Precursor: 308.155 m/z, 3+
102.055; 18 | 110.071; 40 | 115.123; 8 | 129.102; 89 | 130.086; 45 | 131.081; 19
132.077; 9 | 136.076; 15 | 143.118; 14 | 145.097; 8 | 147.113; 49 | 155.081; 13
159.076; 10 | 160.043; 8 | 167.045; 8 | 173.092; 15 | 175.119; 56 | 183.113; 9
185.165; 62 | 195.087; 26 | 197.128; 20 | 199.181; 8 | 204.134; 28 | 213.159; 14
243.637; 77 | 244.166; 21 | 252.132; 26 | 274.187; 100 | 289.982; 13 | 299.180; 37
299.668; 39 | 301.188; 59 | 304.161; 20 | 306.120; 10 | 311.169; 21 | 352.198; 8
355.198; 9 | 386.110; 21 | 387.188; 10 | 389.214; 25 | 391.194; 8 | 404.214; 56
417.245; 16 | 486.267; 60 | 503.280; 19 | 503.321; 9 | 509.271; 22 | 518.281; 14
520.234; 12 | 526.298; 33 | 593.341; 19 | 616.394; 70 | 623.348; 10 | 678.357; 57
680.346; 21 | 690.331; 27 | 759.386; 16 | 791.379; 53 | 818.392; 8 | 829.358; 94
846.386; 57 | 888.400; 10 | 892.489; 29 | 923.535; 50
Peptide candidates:
- NQGHPDVR | 0.98
Mods: none
Chemical formula: C37H59N15O13
Explained intensity: 23%
Cleavages seen: 5 of 7
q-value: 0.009
Peaks accounted for: y2 = 274.187 | y4²⁺ = 243.637 | y4 = 486.267 | y1 = 175.119 | y7-NH3 = 791.379 | imm(H) = 110.071 | y3 = 389.214 | y6 = 680.346

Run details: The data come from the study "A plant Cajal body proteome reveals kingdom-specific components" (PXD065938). Sampled organism(s): Nicotiana benthamiana. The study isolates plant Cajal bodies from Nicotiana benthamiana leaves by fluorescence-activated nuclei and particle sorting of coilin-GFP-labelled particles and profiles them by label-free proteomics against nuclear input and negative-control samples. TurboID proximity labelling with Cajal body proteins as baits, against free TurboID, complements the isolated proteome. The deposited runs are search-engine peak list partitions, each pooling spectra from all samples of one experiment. Conditions of this sample: material: leaf nuclear fractions and isolated Cajal bodies; extract: fluorescence-activated sorted nuclei and particles, crosslink reversed; method: label-free, Orbitrap Exploris 480, top20 HCD; pooled peak list. Digest: trypsin. Fragment m/z values are singly charged equivalents where a charge could be assigned, and as recorded otherwise.